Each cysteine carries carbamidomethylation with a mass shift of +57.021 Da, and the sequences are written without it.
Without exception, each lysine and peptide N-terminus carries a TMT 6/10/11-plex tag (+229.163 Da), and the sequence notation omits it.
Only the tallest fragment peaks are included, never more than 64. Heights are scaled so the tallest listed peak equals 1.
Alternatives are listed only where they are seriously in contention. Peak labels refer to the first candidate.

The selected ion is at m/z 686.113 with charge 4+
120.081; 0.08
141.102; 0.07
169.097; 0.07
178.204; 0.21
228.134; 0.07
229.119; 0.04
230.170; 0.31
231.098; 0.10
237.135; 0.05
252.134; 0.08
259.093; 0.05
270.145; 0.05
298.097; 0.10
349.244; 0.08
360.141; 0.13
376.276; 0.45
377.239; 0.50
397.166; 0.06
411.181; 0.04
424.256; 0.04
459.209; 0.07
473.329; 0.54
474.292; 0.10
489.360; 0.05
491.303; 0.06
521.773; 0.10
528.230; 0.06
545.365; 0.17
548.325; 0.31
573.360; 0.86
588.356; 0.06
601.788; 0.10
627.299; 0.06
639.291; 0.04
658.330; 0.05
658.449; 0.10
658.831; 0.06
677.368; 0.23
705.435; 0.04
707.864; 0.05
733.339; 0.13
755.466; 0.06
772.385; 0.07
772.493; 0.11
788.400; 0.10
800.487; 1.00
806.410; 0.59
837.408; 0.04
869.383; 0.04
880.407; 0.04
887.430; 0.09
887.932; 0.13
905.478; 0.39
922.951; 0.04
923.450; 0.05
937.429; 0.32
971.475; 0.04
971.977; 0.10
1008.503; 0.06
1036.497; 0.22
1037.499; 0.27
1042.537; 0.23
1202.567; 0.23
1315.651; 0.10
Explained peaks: {"y1+": 376.276, "y2+": 491.303, "y3+": 548.325, "y4+": 677.368, "y5+": 806.410, "y6+": 905.478, "y7+": 1042.537, "y7++": 521.773, "y8+": 1202.567, "y8++": 601.788, "y9+": 1315.651, "y9++": 658.330, "y10++": 707.864, "y11++": 772.385, "y13++": 887.430, "y14++": 922.951, "y15++": 971.475, "b1+": 377.239, "b2+": 474.292, "b3+": 573.360, "b5+": 800.487, "y5-H2O+": 788.400, "a1+": 349.244, "a3+": 545.365, "a5+": 772.493, "int. PA-CO": 141.102, "int. PA": 169.097, "int. LN": 228.134, "int. EV": 229.119, "int. TE": 231.098, "int. HV": 237.135, "int. PAT-H2O": 252.134, "int. EE": 259.093, "int. PAT": 270.145, "int. CH": 298.097, "int. TEE": 360.141, "int. CHV": 397.166, "int. ICH": 411.181, "int. PVLN": 424.256, "int. TEEV": 459.209, "int. PATEE": 528.230, "int. PATEEV": 627.299, "imm F": 120.081, "intact tag": 230.170, "y9++ isotope": 658.831, "y13++ isotope": 887.932, "y14++ isotope": 923.450}
Candidates: {"FPVLNPATEEVICHVEEGDK": "99%"}
Mods: only the fixed ones | Monoisotopic mass: 2740.4148 Da | Bonds covered: 17 of 19 | Order not shown by the fragments: L4-N5, T8-E9

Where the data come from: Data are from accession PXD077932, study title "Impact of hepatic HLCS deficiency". Taxonomy: Mus musculus. The sample: run type: fraction series; material: liver; genotype: Hlcs floxed; time: 24 h fasted; tmt mix: eGFP-injected control and iCre-injected Hlcs liver knockout; fraction: 5. The sample was digested using trypsin. Instrument and fragmentation method: Orbitrap Fusion Lumos, HCD.